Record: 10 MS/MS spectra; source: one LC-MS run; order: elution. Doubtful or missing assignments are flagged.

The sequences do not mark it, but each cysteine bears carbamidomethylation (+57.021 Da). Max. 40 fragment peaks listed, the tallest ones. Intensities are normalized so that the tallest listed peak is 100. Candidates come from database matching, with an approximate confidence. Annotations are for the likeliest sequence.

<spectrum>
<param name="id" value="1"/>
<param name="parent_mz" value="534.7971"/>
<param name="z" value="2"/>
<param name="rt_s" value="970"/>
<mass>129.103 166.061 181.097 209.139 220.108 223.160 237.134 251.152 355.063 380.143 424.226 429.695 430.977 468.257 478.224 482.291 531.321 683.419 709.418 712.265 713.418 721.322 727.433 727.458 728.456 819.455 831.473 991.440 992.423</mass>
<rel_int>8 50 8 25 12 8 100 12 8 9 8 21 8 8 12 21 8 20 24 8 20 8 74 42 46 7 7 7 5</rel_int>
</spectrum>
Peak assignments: no ion series assigned
Top candidate: no peptide assigned

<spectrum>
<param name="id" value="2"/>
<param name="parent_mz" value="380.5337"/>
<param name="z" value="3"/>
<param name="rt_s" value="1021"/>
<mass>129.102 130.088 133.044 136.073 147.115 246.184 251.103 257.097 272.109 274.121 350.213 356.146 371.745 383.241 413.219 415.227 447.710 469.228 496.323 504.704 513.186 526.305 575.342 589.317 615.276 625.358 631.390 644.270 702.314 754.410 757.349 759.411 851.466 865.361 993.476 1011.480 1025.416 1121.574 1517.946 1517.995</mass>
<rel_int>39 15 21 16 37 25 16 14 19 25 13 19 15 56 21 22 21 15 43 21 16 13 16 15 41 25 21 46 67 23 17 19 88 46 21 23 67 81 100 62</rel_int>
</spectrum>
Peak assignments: y1+ +K 147.115; y2+ +V 246.184; y3+ +H 383.241; y4+ +L 496.323; y5+ +E 625.358; y6+ +E 754.410; y7+ +P 851.466; b5+ 644.270; b6+ +L 757.349; b7++ +H 447.710; b8+ +V 993.476; y1-H2O+ 129.102; y1-NH3+ 130.088; b2-NH3+ 272.109; a1+ 133.044; internal PEE 356.146; internal PEEL 469.228
Top candidate: CKPEELHVK
Certainty: 0.99

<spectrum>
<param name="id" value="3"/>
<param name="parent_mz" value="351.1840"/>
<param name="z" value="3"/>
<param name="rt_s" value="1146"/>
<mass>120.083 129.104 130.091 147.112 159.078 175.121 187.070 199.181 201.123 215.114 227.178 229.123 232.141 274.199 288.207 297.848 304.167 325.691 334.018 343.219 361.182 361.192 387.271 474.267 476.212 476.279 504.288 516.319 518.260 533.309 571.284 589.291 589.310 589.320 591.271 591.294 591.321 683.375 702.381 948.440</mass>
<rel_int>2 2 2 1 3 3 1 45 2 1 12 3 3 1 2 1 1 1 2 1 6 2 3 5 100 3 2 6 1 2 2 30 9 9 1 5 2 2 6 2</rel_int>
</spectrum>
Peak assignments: no ion series assigned
Top candidate: no peptide assigned

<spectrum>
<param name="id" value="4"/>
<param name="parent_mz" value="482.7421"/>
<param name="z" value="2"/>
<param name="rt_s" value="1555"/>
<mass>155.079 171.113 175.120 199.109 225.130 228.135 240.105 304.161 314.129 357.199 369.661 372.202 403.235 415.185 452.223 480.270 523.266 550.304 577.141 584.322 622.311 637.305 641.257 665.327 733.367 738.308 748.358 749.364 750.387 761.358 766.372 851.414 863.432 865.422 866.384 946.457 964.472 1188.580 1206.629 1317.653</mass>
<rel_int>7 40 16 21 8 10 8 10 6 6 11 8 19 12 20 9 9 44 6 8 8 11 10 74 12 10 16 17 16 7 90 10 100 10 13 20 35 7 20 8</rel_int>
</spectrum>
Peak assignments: y1+ +R 175.120; y2+ +E 304.161; y3+ +V 403.235; y4+ +F 550.304; y5+ +D 665.327; y6+ +T 766.372; y7+ +P 863.432; b2+ +TP 199.109; b4+ +TD 415.185; y6-H2O+ 748.358; y6-NH3+ 749.364; a2+ 171.113
Top candidate: TPTDFVER
Certainty: 0.99

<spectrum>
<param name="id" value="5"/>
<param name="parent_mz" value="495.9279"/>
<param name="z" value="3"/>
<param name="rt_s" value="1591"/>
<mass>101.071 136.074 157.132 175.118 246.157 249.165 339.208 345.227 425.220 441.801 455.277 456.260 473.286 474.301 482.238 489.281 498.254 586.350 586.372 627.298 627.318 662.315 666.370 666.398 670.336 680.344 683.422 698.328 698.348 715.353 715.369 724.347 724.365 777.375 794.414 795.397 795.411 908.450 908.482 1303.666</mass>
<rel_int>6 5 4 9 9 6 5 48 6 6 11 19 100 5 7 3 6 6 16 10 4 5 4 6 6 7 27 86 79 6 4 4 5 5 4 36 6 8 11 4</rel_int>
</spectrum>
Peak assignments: no ion series assigned
Top candidate: unknown

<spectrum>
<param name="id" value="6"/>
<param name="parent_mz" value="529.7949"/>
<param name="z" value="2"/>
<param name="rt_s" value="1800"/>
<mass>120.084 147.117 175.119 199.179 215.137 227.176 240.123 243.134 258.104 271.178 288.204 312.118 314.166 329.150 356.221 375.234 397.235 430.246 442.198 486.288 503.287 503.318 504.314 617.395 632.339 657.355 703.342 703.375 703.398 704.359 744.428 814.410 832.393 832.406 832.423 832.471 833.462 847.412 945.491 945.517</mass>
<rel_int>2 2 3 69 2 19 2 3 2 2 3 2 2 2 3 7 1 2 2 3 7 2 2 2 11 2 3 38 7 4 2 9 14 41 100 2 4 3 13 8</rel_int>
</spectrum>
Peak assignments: y1+ +R 175.119; y2+ +L 288.204; y3+ +S 375.234; y4+ +Q 503.287; y5+ +E 632.339; y6+ +A 703.375; y7+ +E 832.423; y8+ +L 945.491; b2+ +LL 227.176; b3+ +E 356.221; y2-NH3+ 271.178; y7-H2O+ 814.410; a2+ 199.179; internal LE-CO 215.137; internal LE 243.134
Top candidate: LLEAEQSLR
Certainty: 0.99

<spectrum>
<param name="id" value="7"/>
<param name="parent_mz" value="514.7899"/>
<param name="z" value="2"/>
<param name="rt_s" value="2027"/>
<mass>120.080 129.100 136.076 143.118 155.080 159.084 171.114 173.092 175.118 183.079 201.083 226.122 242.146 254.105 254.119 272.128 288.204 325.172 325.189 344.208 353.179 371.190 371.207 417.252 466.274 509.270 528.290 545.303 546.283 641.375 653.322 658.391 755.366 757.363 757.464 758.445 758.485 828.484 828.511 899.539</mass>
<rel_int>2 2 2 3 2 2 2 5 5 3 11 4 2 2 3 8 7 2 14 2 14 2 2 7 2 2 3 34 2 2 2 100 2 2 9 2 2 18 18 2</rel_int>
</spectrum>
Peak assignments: y1+ +R 175.118; y2+ +I 288.204; y3+ +E 417.252; y4+ +Q 545.303; y5+ +L 658.391; y6+ +V 757.464; y7+ +A 828.484; y8+ +A 899.539; b2+ +EA 201.083; b3+ +A 272.128; b4+ +V 371.190; b2-H2O+ 183.079; b4-H2O+ 353.179; b5-H2O+ 466.274; a2+ 173.092; internal AV-CO 143.118; internal AV 171.114
Top candidate: EAAVLQEIR
Certainty: 0.99

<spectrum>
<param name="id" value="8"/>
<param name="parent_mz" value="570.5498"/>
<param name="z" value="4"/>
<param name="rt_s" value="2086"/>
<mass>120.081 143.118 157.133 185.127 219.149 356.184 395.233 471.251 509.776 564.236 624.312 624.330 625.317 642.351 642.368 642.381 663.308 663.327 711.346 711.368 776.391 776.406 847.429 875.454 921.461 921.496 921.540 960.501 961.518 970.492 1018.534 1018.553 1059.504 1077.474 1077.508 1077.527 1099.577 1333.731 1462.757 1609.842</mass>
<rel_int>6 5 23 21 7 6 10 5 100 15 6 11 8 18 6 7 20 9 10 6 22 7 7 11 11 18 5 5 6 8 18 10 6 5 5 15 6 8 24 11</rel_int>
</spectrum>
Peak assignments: y5+ 624.330; y6+ +S 711.346; y6++ 356.184; y8+ +PL 921.496; y9+ +P 1018.534; y9++ 509.776; b2+ +IA 185.127; b8+ 847.429; b9+ +L 960.501; a2+ 157.133; internal PEEHA 564.236; internal PEEHAV 663.308
Top candidate: IAPEEHAVLVSDPPLSPHTNR
Certainty: 0.90

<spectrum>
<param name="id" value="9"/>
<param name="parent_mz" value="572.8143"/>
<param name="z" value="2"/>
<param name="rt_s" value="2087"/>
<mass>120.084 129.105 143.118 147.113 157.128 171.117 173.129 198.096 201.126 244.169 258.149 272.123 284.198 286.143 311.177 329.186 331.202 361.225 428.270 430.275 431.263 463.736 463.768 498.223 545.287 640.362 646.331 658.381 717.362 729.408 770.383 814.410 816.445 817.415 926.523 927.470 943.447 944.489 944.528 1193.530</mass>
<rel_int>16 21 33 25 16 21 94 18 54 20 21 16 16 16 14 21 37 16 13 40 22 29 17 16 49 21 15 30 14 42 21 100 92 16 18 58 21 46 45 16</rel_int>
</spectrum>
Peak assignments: y1+ +K 147.113; y2+ +P 244.169; y3+ +S 331.202; y5+ +DV 545.287; y6+ +L 658.381; y7+ +A 729.408; y8+ +S 816.445; y9+ +Q 944.489; b2+ +SL 201.126; b3+ +Q 329.186; y6-H2O+ 640.362; y9-NH3+ 927.470; b3-H2O+ 311.177; a2+ 173.129
Top candidate: SLQSALDVSPK
Certainty: 0.99

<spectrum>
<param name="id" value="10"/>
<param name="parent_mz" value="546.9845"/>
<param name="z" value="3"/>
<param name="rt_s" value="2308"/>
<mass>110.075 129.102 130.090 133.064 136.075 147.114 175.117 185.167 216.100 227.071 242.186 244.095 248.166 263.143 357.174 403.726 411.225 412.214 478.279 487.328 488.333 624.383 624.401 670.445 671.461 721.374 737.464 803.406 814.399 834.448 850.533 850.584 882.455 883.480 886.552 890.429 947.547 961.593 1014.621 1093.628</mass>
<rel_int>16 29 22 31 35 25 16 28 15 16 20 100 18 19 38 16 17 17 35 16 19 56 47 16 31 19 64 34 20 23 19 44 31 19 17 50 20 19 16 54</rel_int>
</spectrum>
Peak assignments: no ion series assigned
Top candidate: no peptide assigned

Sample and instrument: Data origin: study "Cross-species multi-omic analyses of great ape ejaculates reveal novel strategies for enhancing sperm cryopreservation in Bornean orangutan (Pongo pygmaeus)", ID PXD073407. Species in the dataset: Pan troglodytes and Pongo pygmaeus. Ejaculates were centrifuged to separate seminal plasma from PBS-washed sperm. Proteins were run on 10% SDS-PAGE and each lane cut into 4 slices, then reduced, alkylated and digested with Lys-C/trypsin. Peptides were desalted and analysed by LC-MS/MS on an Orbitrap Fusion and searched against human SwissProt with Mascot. Experimental condition: material: sperm cells. The sample was digested using trypsin. Recorded on Orbitrap Fusion.